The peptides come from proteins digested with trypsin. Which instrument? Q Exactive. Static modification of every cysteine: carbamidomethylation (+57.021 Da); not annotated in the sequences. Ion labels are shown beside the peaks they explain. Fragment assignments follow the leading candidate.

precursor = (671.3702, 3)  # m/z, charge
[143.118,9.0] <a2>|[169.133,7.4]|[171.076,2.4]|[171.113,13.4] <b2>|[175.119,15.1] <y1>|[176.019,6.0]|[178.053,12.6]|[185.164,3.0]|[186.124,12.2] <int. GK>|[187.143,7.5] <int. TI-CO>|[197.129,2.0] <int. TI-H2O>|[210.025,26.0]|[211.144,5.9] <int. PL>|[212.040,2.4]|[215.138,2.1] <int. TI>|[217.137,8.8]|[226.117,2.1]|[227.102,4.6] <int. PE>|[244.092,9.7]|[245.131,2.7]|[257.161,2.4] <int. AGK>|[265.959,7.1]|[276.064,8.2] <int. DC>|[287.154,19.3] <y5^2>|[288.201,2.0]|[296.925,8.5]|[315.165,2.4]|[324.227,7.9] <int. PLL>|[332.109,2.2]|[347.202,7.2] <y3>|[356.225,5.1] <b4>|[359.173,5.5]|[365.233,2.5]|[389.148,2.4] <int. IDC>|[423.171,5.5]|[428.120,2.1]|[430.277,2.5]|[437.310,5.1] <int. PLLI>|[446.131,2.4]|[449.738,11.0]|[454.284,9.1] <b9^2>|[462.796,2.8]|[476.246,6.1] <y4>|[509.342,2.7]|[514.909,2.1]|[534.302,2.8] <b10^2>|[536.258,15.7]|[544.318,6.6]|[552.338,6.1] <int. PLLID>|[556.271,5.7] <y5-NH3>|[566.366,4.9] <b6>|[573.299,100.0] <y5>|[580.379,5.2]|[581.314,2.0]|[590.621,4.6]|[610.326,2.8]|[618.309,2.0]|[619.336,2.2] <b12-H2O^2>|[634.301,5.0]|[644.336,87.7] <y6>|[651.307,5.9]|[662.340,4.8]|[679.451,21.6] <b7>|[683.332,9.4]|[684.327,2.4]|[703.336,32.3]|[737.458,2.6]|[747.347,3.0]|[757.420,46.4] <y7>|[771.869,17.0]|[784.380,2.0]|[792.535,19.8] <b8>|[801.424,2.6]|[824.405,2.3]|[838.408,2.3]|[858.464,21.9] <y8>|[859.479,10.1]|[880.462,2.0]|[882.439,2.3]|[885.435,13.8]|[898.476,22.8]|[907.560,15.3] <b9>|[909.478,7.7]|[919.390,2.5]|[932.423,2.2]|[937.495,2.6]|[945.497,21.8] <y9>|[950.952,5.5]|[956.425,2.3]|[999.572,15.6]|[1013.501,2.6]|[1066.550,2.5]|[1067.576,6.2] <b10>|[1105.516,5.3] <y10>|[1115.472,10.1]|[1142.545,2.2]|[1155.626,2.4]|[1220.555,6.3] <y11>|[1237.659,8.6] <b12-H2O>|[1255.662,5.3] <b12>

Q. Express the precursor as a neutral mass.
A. 2011.089 Da = 3 × (m/z − 1.00728).

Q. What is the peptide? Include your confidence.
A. VAGKPLLIDCSTIAPETAR, 90%

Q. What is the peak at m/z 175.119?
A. That's y1 at m/z 175.119, in other words the last residue (R), charge 1+.